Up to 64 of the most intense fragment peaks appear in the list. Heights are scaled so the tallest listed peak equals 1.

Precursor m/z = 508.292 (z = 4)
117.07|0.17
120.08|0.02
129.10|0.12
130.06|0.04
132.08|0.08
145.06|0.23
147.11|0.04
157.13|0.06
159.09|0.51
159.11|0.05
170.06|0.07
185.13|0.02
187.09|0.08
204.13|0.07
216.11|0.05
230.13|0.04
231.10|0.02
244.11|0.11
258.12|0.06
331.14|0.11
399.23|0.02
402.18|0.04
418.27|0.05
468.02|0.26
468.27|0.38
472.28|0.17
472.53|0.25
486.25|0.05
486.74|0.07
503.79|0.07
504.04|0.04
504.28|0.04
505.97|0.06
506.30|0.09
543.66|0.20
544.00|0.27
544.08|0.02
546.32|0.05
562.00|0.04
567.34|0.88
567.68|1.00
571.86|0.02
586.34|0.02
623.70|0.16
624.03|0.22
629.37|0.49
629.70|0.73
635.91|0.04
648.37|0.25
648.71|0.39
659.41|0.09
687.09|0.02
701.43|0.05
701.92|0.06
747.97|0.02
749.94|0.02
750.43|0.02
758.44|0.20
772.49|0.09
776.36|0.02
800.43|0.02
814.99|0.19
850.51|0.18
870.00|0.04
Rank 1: SGWALNMKELKLLQTIGK (confident, 99%)
Formula: C92H156N24O25S
Theoretical neutral mass: 2029.1394 Da
Intensity explained: 82%
Bond coverage: 15 of 17
Organism: Homo sapiens
Stretches of unproven order: E9-K11
Fragment annotation: a2 at 117.07, y1-H2O at 129.10, b2 at 145.06, y1 at 147.11, internal-AL-CO at 157.13, imm W at 159.09, y3++ at 159.11, internal-AL at 185.13, y2 at 204.13, internal-GW-CO at 216.11, internal-WA-CO at 230.13, internal-GW at 244.11, internal-WA at 258.12, b3 at 331.14, b4 at 402.18, y4 at 418.27, y16++++ at 472.28, y16++++ 13C at 472.53, p-H2O++++ at 503.79, p-H2O++++ 13C at 504.04, y13+++ at 505.97, y13+++ 13C at 506.30, y14+++ at 543.66, y14+++ 13C at 544.00, y5 at 546.32, y15+++ at 567.34, y15+++ 13C at 567.68, y10++ at 571.86, y16+++ at 629.37, y16+++ 13C at 629.70, y11++ at 635.91, y17+++ at 648.37, y17+++ 13C at 648.71, y6 at 659.41, y12++ at 701.43, y12++ 13C at 701.92, y13-NH3++ at 749.94, y13++ at 758.44, y7 at 772.49, y14++ at 814.99, y15++ at 850.51

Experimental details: Species: Homo sapiens. Digestion was done with trypsin. Fragmentation technique: HCD.